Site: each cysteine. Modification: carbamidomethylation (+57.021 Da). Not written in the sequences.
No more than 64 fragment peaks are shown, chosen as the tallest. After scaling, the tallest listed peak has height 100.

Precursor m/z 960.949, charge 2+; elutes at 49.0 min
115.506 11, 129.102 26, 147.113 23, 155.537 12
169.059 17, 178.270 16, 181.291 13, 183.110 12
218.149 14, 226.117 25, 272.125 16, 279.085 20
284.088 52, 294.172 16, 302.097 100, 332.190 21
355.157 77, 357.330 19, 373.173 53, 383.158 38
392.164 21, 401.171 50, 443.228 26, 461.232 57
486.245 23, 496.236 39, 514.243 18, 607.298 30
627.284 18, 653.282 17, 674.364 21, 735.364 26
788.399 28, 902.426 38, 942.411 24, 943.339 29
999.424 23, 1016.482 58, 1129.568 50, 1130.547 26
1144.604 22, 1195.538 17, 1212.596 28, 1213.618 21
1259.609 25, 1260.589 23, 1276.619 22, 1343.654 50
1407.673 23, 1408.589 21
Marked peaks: 302.097 b3, 1016.482 y9, 461.232 y4, 373.173 a4, 284.088 b3-H2O, 401.171 b4, 1129.568 y10, 496.236 b5-H2O, 383.158 b4-H2O, 902.426 y8, 788.399 y7, 443.228 y4-H2O, 129.102 y1-H2O, 147.113 y1, 1260.589 y11, 332.190 y3, 392.164 int. IM[+15.9949]M, 514.243 b5, 169.059 b2-H2O, 272.125 int. GDV, 218.149 y2
Sequence: EGDVIM[+15.9949]MLNNNNVENAK
Assignment confidence: 70%
Other possibilities: EGDVIMM[+15.9949]LNNNNVENAK (25%)
These differ only in where the modification sits.

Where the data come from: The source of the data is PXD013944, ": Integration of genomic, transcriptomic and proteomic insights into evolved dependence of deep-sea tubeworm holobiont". The sample: organism: Paraescarpia echinospica with endosymbiont; material: trophosome; setting: deep-sea cold seep. Peptides were generated by digestion with trypsin. Acquisition was done on LTQ Orbitrap.